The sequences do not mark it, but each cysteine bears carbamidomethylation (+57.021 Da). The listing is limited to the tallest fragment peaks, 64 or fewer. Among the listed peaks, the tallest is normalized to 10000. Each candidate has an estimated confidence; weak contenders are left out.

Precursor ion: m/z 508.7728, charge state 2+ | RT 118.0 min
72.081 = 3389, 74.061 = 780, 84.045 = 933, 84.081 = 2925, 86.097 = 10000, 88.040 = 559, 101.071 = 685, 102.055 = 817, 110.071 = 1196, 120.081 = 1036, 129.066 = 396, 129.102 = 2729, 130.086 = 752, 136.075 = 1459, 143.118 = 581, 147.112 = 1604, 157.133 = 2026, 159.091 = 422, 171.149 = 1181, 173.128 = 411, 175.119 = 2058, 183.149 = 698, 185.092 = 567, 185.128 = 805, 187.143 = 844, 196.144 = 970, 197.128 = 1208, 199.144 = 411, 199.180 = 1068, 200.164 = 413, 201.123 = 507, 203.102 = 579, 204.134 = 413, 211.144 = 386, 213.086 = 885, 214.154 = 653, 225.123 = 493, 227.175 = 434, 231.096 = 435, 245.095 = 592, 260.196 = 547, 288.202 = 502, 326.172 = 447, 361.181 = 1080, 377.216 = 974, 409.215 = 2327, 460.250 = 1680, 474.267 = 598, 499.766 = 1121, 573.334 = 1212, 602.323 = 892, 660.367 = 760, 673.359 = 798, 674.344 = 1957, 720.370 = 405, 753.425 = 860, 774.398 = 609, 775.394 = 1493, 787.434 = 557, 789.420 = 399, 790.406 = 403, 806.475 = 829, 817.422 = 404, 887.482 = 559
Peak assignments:
| m/z | ion |
|---|---|
| 175.119 | y1 |
| 474.267 | y4 |
| 602.323 | y6 |
| 673.359 | y7 |
| 887.482 | y9 |
| 231.096 | b2 |
| 213.086 | b2-H2O |
| 326.172 | b3-H2O |
| 102.055 | a1 |
| 203.102 | a2 |
| 499.766 | parent-H2O++ |
| 74.061 | imm T |
| 84.045 | imm E-H2O |
| 86.097 | imm L/I |
Candidate: ETLAGAELGR, highly likely
PTMs: none | Elemental formula: C42H73N13O16 | Monoisotopic mass: 1015.5298 Da | Precursor error: +1.2 ppm | Cleavages seen: 6 of 9 | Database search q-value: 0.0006 | Neutral mass: 1015.531 Da | Residues the ladder does not order: G5-A6, E7-G9
Apparently also in the isolation window: QLDSIVGER (2+, m/z 508.77): y3 361.181, y4 460.250, y5 573.334, y6 660.367, y7 775.394

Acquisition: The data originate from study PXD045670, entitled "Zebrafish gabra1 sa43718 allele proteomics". Source organism: Danio rerio. Sample conditions: material: whole brain homogenate. Protein digestion was performed with trypsin. Analysis was carried out on Q Exactive.